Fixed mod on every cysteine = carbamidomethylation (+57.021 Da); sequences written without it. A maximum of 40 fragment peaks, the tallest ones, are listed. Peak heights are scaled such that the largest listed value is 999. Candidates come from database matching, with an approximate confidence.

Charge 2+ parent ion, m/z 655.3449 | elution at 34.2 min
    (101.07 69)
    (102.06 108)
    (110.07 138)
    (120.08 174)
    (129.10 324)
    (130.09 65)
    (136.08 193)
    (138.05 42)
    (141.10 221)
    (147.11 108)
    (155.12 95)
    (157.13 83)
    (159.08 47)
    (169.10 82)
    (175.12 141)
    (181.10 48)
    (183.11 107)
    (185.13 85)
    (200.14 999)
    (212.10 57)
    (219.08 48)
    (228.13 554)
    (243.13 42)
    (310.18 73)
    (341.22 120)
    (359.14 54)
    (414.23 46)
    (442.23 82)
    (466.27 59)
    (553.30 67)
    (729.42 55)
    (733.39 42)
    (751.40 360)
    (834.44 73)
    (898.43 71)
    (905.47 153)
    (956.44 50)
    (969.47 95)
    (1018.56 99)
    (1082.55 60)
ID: NIIAM(+15.99)PTSGVYK, probability 0.99
Modifications: oxidation on M5
Formula: C58H96N14O18S
Theoretical neutral mass: 1308.6748 Da
Explained intensity: 71%
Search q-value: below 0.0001
From protein: Uncharacterized protein (PTTT1_LOCUS52907, A0A8J9XD33)
Taxon: Phaeodactylum tricornutum
Order not shown by the fragments: N1-I2, P6-T7, G9-V10
Assigned peaks: y1 (147.11) | y2 (310.18) | y4 (466.27) | y5 (553.30) | y7 (751.40) | y8 (898.43) | y9 (969.47) | y10 (1082.55) | b2 (228.13) | b3 (341.22) | y1-H2O (129.10) | y1-NH3 (130.09) | y7-H2O (733.39) | y8-CH4SO (834.44) | y9-CH4SO (905.47) | y10-CH4SO (1018.56) | a2 (200.14) | IA-CO internal (157.13) | IA internal (185.13) | AM(+15.99) internal (219.08) | PTSGV internal (442.23) | immonium Y (136.08)

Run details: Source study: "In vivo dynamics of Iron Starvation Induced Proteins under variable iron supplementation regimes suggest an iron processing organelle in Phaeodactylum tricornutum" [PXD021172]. Sample species: Phaeodactylum tricornutum. The proteins were cleaved with trypsin. What were the spectra measured on? Q Exactive Plus.